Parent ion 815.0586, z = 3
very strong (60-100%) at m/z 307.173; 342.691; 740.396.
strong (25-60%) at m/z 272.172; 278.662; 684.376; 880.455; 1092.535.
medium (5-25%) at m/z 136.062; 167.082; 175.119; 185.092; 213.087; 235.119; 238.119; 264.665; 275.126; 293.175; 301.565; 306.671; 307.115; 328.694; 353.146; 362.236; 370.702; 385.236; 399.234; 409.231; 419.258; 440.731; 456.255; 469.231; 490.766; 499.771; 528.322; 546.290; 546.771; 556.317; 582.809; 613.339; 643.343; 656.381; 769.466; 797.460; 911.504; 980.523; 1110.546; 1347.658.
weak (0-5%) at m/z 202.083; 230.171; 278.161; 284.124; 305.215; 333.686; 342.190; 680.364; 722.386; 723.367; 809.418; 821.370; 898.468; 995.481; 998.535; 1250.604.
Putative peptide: [TMTpro]-GGHGAINSPSAPDAS[Phospho]PPHHPR (confidence 99%)
Species: Mus musculus; Residues whose order the peaks leave open: P9-S15
Identified fragments:
int(SP-H2O) 167.082
y1 175.119
int(SP) 185.092
int(NS) 202.083
int(PD) 213.087
int(PH) 235.119
y2 272.172
int(HH) 275.126
b3(2+) 278.662
int(APD) 284.124
cleaved tag 305.215
b4(2+) 307.173
b5-H2O(2+) 333.686
b5(2+) 342.691
b1 362.236
y6(2+) 370.702
b6(2+) 399.234
y3 409.231
b2 419.258
y8-H3PO4(2+) 440.731
b7(2+) 456.255
int(PPHH) 469.231
b8-H2O(2+) 490.766
b8(2+) 499.771
a3 528.322
y4 546.290
y10-H3PO4(2+) 546.771
b3 556.317
b10-H2O(2+) 582.809
b4 613.339
y5 643.343
a5 656.381
b5 684.376
y6-NH3 723.367
y6 740.396
a6 769.466
b6 797.460
y7-H3PO4 809.418
y8-H3PO4 880.455
b7 911.504
b8-H2O 980.523
y9-H3PO4 995.481
b8 998.535
y10-H3PO4 1092.535
y12-H3PO4 1250.604
y13-H3PO4 1347.658

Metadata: Biological source: Mus musculus. Brains lysed, digested, labeled with 16 TMT tags and pooled; basic pH RP fractionation, 95% phosphopeptide enrichment and 5% whole proteome; nano-LC 2.5 h (proteome) or 4 h (phospho) gradient on Q Exactive HF. Sample conditions: material: brain. The protease used was trypsin. Instrument: Q Exactive HF (fragmentation by HCD).